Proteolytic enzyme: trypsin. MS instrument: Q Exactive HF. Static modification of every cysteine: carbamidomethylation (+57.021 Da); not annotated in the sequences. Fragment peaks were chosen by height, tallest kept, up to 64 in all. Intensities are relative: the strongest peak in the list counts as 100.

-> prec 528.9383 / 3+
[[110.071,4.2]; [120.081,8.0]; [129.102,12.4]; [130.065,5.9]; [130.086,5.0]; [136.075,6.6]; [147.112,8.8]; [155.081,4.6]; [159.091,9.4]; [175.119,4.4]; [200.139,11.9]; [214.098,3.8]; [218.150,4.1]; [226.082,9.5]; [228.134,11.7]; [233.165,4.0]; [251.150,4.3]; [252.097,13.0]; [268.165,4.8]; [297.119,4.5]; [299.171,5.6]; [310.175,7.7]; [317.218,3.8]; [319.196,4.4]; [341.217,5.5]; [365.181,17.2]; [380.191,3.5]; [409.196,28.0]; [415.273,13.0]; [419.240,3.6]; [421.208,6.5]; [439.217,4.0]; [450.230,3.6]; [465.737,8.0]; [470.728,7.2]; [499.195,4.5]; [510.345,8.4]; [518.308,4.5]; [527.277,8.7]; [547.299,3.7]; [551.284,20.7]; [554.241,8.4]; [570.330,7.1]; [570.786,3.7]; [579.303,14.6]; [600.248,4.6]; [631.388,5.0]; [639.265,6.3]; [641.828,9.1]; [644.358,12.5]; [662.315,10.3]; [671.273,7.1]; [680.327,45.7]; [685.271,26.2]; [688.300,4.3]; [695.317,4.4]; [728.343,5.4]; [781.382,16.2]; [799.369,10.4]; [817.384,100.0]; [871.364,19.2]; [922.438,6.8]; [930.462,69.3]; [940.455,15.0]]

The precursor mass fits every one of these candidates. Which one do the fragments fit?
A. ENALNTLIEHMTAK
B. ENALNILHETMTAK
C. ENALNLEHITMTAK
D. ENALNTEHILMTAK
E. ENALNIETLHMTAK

Which one? B, ENALNILHETMTAK.

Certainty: 0.99
Explained peaks:
imm(H)	110.071
y1-H2O	129.102
y1-NH3	130.086
y1	147.112
y2-H2O	200.139
y2	218.150
b2-H2O	226.082
internal-LN	228.134
internal-LH	251.150
b3-H2O	297.119
internal-NAL	299.171
y3	319.196
internal-LNI	341.217
internal-LHE	380.191
y7^2	409.196
y8^2	465.737
internal-HETM	499.195
y5	551.284
y10-NH3^2	570.786
y10^2	579.303
y6-H2O	662.315
y6	680.327
y7-H2O	799.369
y7	817.384
y8	930.462